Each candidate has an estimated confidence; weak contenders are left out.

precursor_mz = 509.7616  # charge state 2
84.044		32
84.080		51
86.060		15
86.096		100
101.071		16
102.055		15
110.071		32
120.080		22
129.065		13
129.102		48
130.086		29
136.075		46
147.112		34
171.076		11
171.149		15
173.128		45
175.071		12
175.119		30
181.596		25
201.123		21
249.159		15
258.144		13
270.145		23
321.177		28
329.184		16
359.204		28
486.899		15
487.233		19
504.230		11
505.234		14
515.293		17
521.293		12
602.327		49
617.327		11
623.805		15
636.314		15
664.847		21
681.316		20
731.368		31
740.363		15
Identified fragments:
* 175.119 = y1
* 359.204 = y3
* 515.293 = y5
* 602.327 = y6
* 731.368 = y7
* 175.071 = b2
* 504.230 = b5
* 270.145 = b3-H2O
* 84.044 = imm. E-H2O
* 86.096 = imm. L/I
* 102.055 = imm. E
Call: SSLESGVPSR
Probability: 0.99
Competing matches: nothing close
PTMs: none | Calculated mass: 1017.5091 Da | Mass error: -0.4 ppm | Matched intensity: 35% | Bonds covered: 6 of 9 | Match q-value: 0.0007 | Measured neutral mass: 1017.509 Da | Specificity: one end was not made by the enzyme

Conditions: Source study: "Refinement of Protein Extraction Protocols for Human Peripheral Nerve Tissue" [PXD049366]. The sample was obtained from Homo sapiens. Experimental condition: material: sural nerve tissue, fresh frozen; extract: RIPA buffer then 8 M urea, Bullet Blender; dose: 10000 µg tissue. Digestion of the proteins employed trypsin. The measurements used Orbitrap Eclipse as the mass spectrometer and HCD for fragmentation.